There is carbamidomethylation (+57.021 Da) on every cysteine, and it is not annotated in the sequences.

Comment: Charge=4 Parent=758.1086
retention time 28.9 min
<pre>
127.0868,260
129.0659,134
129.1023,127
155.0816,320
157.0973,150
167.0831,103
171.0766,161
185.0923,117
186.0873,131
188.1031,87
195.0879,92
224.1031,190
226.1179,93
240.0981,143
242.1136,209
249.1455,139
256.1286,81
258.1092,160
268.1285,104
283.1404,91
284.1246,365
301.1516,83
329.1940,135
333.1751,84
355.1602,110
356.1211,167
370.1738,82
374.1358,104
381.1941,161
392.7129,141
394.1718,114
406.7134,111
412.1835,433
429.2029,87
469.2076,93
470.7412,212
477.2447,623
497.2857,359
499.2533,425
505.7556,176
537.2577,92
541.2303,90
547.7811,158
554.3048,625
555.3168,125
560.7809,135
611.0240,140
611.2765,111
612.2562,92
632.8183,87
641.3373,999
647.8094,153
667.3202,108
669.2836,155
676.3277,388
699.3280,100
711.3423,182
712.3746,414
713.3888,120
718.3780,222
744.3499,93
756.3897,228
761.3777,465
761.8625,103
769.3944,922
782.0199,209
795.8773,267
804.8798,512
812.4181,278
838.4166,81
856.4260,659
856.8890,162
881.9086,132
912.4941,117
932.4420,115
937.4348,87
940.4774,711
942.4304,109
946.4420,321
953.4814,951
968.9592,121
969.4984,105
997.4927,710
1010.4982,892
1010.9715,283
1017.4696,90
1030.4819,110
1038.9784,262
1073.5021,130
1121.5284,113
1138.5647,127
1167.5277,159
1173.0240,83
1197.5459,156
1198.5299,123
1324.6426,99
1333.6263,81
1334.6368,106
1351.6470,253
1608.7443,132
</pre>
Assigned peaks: y7 = 641.3373; y11 = 953.4814; y9 = 769.3944; y12 = 1010.4982; b9 = 940.4774; b10 = 997.4927; y10 = 856.4260; y6 = 554.3048; y11++ = 477.2447; b17++ = 804.8798; int(PGEQ) = 412.1835; b10++ = 499.2533; y8 = 712.3746; b14++ = 676.3277; int(PGE) = 284.1246; y5 = 497.2857; b20++ = 946.4420; int(GP) = 155.0816; b8 = 812.4181; b17-H2O++ = 795.8773; b22++ = 1038.9784; int(GP-CO) = 127.0868; b14 = 1351.6470; b9++ = 470.7412; int(GSP) = 242.1136; int(GSP-H2O) = 224.1031; y16++ = 711.3423; y12++ = 505.7556; int(P(+15.99)G) = 171.0766; int(EQ) = 258.1092; b11++ = 547.7811; int(SP-CO) = 157.0973; int(EQ-H2O) = 240.0981; y5++ = 249.1455; y3 = 329.1940; y13-H2O++ = 560.7809; int(GA) = 129.0659; b19++ = 881.9086; b17 = 1608.7443; int(QG) = 186.0873; y13 = 1138.5647; int(SP) = 185.0923; y13-NH3 = 1121.5284; b8++ = 406.7134; int(PP(+15.99)GS) = 355.1602; b22-NH3++ = 1030.4819; b14-H2O++ = 667.3202; b14-NH3 = 1334.6368; a10 = 969.4984; int(GPP(+15.99)) = 268.1285; int(SP-H2O) = 167.0831; b7 = 699.3280; y15 = 1324.6426; int(PGEQG) = 469.2076; int(GPA) = 226.1179; b2 = 195.0879; int(QGP) = 283.1404; b13++ = 632.8183; b20-H2O++ = 937.4348; b10+++ = 333.1751; int(QGPS) = 370.1738; b14-H2O = 1333.6263; y10-H2O = 838.4166
Peptide: GHRGFSGLQGPP(+15.99)GSP(+15.99)GSPGEQGPSGASGPAGPR (70%) or something else (30%)
Neutral mass: 3028.405 Da

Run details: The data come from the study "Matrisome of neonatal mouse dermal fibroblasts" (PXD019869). The sample is from Mus musculus. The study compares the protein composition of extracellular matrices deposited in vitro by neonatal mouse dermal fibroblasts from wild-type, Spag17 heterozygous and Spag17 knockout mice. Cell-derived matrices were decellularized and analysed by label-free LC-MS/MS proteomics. For digestion, trypsin was used. Measured on LTQ Orbitrap Velos.